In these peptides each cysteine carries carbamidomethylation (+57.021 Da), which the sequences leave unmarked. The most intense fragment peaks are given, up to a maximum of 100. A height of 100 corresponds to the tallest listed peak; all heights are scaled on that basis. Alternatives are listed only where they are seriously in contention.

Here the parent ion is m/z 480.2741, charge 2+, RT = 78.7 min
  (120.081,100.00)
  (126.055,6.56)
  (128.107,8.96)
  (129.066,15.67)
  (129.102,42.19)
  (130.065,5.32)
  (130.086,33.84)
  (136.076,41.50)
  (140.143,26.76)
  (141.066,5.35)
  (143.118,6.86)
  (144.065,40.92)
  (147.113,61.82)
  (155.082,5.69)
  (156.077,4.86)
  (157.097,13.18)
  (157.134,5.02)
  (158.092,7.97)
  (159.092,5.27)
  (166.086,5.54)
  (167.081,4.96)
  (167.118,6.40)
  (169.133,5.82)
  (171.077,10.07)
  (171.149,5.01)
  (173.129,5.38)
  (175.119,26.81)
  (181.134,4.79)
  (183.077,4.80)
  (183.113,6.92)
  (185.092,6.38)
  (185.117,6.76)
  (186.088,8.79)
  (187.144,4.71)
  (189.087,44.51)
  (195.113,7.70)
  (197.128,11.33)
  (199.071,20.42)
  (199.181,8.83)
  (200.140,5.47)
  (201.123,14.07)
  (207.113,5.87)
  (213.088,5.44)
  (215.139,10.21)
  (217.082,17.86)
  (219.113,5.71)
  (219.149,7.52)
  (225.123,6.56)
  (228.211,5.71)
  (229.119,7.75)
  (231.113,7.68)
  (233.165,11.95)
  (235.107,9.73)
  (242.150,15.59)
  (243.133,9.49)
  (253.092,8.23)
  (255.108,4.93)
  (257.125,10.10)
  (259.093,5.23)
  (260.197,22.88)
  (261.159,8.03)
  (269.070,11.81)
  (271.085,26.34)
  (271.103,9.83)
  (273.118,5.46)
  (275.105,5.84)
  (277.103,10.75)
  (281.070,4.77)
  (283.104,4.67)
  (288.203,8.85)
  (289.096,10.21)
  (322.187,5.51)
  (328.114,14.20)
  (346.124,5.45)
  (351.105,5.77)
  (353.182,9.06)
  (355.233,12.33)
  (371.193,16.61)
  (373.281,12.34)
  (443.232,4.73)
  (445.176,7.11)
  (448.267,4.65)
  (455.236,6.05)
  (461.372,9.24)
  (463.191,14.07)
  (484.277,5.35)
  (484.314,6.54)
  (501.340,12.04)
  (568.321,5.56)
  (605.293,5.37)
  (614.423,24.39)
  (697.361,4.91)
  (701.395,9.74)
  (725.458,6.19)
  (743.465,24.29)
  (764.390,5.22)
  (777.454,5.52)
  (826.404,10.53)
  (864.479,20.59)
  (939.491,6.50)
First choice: ESEIQLLK 80%; alternatively DTEIQLLK 10%
More than one peptide fits the precursor and some of the fragments.
Assigned peaks for the leading candidate: 129.10 -> y1-H2O | 130.09 -> y1-NH3 | 147.11 -> y1 | 189.09 -> a2 | 199.07 -> b2-H2O | 217.08 -> b2 | 260.20 -> y2 | 328.11 -> b3-H2O | 346.12 -> b3 | 353.18 -> EIQ-H2O internal | 355.23 -> IQL internal | 371.19 -> EIQ internal | 373.28 -> y3 | 484.28 -> EIQL internal | 484.31 -> y4-NH3 | 501.34 -> y4 | 614.42 -> y5 | 725.46 -> y6-H2O | 743.47 -> y6

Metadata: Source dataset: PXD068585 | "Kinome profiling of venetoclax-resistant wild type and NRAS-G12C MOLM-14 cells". The biological source of the sample is Homo sapiens. Sample conditions: strain: MOLM-14; material: cells; genotype: NRAS G12C; extract: multiplexed kinase inhibitor bead enrichment. Digestion enzyme: trypsin. Fragment spectra were generated by HCD and measured on Q Exactive HF.